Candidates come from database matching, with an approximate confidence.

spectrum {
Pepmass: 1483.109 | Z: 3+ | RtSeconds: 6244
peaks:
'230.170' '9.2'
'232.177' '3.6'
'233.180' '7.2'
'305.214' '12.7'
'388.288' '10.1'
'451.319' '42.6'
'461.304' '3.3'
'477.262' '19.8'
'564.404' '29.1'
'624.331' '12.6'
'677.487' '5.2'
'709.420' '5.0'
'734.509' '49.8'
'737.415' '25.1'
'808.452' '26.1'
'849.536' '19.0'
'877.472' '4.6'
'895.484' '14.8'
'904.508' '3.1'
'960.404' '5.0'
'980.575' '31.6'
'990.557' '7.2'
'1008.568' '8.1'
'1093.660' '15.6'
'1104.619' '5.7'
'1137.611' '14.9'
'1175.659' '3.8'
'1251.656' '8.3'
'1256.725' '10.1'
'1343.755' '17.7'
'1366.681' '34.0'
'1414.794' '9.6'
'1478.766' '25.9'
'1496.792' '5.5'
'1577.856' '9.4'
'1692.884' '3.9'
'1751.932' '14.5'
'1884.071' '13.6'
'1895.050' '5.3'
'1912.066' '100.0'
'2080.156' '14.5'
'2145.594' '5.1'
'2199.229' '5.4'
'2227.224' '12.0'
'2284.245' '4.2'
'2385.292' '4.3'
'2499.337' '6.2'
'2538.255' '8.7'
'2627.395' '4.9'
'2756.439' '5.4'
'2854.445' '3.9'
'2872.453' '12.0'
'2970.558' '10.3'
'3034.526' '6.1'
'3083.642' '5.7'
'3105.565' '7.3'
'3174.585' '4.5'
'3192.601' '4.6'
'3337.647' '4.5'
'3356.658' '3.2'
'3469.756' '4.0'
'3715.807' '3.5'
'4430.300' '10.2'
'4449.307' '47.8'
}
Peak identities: y1 = 451.32, y2 = 564.40, y3 = 677.49, y4 = 734.51, b2 = 477.26, b3 = 624.33, b4 = 737.42, b5 = 808.45, b6 = 895.48, b7 = 1008.57, b8 = 1137.61, b9 = 1251.66, b10 = 1366.68, b12 = 1912.07, b14 = 2080.16, b15 = 2227.22, b16 = 2284.25, b17 = 2385.29, b18 = 2499.34, b19 = 2627.40, b20 = 2756.44, b22 = 3034.53, b23 = 3105.57, b24 = 3192.60, b6-H2O = 877.47, b7-H2O = 990.56, b12-NH3 = 1895.05, b21-NH3 = 2854.45, b24-H2O = 3174.59, b25-H2O = 3337.65, a4 = 709.42, a7 = 980.58, a12 = 1884.07, a15 = 2199.23, tag ion = 305.21
Likeliest peptide: [TMTpro]-GDFLASLENDIK[TMTpro]PAFGTNQEDYASYIMNGIIK[TMTpro] - confident, 99%
Monoisotopic mass: 4446.3239 Da; Matched intensity: 66%; Taxon: Rattus norvegicus; Precursor neutral mass: 4446.305 Da

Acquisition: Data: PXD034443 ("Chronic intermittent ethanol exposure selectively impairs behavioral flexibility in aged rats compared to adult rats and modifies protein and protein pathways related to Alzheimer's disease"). In terms of species, the sample is from Rattus norvegicus. The peptides result from digestion with trypsin. Instrument | Q Exactive HF.